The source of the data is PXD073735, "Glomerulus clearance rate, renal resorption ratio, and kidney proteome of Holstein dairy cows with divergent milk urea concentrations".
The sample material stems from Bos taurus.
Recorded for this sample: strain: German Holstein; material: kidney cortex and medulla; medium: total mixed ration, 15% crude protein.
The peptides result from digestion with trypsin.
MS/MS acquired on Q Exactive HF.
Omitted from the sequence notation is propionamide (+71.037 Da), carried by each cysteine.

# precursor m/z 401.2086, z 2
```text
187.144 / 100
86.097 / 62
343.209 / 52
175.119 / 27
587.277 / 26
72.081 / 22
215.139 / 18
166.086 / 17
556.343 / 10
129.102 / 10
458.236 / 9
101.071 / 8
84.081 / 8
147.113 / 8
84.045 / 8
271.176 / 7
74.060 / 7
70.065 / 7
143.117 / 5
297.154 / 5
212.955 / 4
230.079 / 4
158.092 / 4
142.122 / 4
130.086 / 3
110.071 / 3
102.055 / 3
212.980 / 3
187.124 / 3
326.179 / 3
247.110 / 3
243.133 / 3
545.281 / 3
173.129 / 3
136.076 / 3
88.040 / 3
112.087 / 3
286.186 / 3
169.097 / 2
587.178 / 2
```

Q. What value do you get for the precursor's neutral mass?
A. Multiplying (m/z − 1.00728) by 2 gives a neutral mass of 800.403 Da.

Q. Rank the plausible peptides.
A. TIEDPAR 0.95

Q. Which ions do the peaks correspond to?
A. 175.119 y1, 343.209 y3, 458.236 y4, 587.277 y5, 215.139 b2, 158.092 y1-NH3, 326.179 y3-NH3, 74.060 a1, 187.144 a2, 169.097 internal-PA, 243.133 internal-IE, 70.065 imm P, 84.045 imm E-H2O, 86.097 imm L/I, 88.040 imm D, 102.055 imm E, 112.087 imm R-NH3

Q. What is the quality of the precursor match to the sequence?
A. theoretical_mz=401.2087; error=-0.2 ppm.

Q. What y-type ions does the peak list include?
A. y1, y3, y4 and y5.